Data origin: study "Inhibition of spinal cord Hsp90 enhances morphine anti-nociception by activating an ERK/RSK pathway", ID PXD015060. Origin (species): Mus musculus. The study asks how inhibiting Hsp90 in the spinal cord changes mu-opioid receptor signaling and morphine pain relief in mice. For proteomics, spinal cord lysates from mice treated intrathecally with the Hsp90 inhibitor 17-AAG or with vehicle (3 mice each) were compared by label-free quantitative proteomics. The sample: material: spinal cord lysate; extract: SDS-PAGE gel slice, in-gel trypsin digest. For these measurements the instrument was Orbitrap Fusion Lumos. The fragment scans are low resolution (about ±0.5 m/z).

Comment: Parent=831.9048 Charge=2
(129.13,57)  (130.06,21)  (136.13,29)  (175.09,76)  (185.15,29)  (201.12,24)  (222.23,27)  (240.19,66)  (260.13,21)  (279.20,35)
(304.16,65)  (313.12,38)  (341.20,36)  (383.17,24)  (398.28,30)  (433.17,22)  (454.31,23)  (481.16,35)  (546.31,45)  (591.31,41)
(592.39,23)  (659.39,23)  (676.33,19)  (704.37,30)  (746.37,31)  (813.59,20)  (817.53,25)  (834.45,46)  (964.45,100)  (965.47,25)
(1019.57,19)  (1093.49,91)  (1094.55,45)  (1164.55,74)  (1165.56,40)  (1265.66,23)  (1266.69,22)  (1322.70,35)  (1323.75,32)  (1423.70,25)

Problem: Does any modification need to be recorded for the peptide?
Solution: Yes, record cyclisation to pyroglutamate on the N-terminus.

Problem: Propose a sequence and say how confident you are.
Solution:
1. [Gln->pyro-Glu]-QKTGTAEMSSILEER, 99%

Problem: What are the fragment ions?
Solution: 175.09 y1 | 222.23 b2-H2O | 240.19 b2 | 304.16 y2 | 313.12 a3 | 341.20 b3 | 398.28 b4 | 433.17 y3 | 481.16 b5-H2O | 546.31 y4 | 659.39 y5 | 746.37 y6 | 964.45 y8 | 965.47 y8 isotope | 1093.49 y9 | 1094.55 y9 isotope | 1164.55 y10 | 1165.56 y10 isotope | 1265.66 y11 | 1266.69 y11 isotope | 1322.70 y12 | 1323.75 y12 isotope | 1423.70 y13

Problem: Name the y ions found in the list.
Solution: y1, y2, y3, y4, y5, y6, y8, y9, y10, y11, y12 and y13.

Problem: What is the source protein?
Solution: ATP synthase F(1) complex subunit alpha, mitochondrial (Atp5f1a, Q03265), residues 44 to 58.